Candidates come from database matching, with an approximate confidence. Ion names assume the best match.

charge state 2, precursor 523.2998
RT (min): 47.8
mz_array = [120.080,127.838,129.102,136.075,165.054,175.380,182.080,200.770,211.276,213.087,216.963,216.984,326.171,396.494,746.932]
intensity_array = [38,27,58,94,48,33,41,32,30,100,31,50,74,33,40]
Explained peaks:
182.080	y1 +Y
213.087	b2 +PD
326.171	b3 +I
136.075	Y immonium
Sequences that fit:
- PDIKPITVY: 60%

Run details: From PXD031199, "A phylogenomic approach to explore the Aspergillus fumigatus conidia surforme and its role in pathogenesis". Conditions of this sample: material: conidial surface peptides (trypsin shaving); medium: potato dextrose agar. The proteins were cleaved with trypsin. The data come from Q Exactive HF.